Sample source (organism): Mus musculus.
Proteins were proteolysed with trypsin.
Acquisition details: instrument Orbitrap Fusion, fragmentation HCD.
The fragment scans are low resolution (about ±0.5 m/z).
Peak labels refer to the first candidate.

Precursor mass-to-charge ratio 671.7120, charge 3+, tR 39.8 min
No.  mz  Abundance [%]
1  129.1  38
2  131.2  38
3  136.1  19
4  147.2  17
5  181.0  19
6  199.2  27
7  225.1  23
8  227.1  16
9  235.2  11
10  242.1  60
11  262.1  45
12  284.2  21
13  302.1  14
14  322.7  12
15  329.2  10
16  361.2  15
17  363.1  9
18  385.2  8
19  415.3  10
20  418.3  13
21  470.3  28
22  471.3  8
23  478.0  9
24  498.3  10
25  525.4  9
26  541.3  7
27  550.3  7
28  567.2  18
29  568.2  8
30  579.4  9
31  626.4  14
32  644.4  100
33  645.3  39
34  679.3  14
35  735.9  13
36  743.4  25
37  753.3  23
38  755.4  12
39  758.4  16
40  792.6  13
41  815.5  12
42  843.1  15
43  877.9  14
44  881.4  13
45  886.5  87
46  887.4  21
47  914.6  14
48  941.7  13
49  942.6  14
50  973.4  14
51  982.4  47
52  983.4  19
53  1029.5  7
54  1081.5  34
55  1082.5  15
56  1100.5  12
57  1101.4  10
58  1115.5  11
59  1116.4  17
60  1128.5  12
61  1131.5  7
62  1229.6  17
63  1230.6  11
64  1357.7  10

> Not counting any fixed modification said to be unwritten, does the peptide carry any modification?
No, there is none to report.

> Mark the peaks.
129.1 y1-H2O, 147.2 y1, 225.1 b2-NH3, 242.1 b2, 322.7 y6²⁺, 329.2 b3, 361.2 y3, 418.3 y4, 550.3 y10²⁺, 644.4 y6, 645.3 y6 isotope, 679.3 y12²⁺, 735.9 y13²⁺, 743.4 y7, 792.6 y14²⁺, 843.1 y15²⁺, 886.5 y16²⁺, 941.7 y17-H2O²⁺, 1100.5 y10, 1101.4 y10 isotope, 1229.6 y11, 1230.6 y11 isotope, 1357.7 y12

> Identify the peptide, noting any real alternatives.
LQSTLLKETQQVPEGTLK, probability 0.99

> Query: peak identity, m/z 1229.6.
The ion at m/z 1229.6 is y11, corresponding to the last 11 residues (ETQQVPEGTLK), charge 1+.

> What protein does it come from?
Nucleolus and neural progenitor protein (Nepro, Q8R2U2), residues 461 to 478.

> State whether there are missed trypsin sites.
Yes, 1: after K7.

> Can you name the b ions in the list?
b2 and b3.